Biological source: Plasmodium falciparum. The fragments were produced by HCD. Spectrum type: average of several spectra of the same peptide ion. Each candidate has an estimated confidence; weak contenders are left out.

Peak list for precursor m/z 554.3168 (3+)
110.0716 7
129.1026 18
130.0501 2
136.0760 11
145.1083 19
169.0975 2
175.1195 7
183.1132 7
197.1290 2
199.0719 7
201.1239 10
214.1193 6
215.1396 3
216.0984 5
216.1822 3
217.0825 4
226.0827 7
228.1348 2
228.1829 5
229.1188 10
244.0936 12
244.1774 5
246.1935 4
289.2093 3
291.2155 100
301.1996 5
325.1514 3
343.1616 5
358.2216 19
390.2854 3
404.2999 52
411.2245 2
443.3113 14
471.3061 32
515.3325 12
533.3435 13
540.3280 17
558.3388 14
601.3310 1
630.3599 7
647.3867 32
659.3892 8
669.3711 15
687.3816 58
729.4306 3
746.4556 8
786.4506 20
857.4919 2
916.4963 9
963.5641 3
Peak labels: y1 +K(itraq4) (291.2155); y2 +I (404.2999); y3 +E (533.3435); y4 +N (647.3867); y5 +V (746.4556); b1 +(itraq4)-V (244.1774); b2 +G (301.1996); b3 +G (358.2216); b4 +I (471.3061); b5 +S (558.3388); b6 +E (687.3816); b7 +V (786.4506); y3-H2O (515.3325); y4-NH3 (630.3599); y5-NH3 (729.4306); y6-H2O (857.4919); b5-H2O (540.3280); b6-H2O (669.3711); a1 (216.1822); a4 (443.3113); a6 (659.3892); internal-IS-H2O (183.1132); internal-SE-H2O (199.0719); internal-IS (201.1239); internal-VN (214.1193); internal-NE-CO (216.0984); internal-SE (217.0825); internal-NE-H2O (226.0827); internal-GGI (228.1348); internal-EV (229.1188); internal-NE (244.0936); internal-EVN-H2O (325.1514); internal-EVN (343.1616); cleaved tag (145.1083)
ID: (itraq4)-VGGISEVEVNEIK(itraq4)
Reliability: almost certain, 99%
Matched intensity: 87%